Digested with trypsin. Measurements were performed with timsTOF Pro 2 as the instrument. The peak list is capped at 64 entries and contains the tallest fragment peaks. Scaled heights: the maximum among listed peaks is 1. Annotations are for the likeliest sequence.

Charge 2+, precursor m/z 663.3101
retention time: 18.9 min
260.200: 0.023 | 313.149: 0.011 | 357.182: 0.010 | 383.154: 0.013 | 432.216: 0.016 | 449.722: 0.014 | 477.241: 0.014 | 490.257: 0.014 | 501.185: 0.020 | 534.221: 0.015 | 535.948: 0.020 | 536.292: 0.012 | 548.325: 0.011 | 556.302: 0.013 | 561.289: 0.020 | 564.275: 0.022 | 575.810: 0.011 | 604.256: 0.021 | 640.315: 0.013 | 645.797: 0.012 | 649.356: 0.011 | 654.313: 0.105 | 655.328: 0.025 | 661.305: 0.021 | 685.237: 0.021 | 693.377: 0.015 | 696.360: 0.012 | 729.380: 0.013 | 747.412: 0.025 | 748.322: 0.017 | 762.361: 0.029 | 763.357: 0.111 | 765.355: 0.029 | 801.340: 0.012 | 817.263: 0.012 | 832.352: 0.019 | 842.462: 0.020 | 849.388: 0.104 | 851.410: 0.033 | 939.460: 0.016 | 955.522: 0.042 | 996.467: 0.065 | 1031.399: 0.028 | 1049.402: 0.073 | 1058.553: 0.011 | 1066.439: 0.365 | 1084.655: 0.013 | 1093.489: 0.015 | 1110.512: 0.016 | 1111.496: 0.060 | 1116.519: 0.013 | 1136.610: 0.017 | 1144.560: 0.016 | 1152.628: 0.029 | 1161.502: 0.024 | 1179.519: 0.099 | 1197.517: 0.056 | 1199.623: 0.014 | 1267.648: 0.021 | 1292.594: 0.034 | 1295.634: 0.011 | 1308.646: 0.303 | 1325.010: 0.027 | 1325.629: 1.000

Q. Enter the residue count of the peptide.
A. It has 12 residues.

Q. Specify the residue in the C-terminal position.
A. Lysine [K].

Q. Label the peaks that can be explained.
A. 260.200 [y2] | 490.257 [y4] | 561.289 [y5] | 762.361 [y7] | 849.388 [y8] | 996.467 [y9] | 1110.512 [y10] | 1197.517 [y11] | 477.241 [b4] | 564.275 [b5] | 765.355 [b7] | 1066.439 [b10] | 1179.519 [b11] | 832.352 [y8-NH3] | 1093.489 [y10-NH3] | 313.149 [b3-NH3] | 661.305 [b6-NH3] | 748.322 [b7-NH3] | 1049.402 [b10-NH3] | 1161.502 [b11-H2O] | 654.313 [p-H2O++] | 1325.629 [p]

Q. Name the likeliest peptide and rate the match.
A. KSNFSNSADDIK [fairly confident]

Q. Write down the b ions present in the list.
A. b4, b5, b7, b10 and b11.

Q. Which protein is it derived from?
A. Chromobox protein homolog 5 (CBX5, P45973), residues 91 to 102.

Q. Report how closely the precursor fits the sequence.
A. The error is -15.3 ppm relative to the theoretical m/z of 663.3202.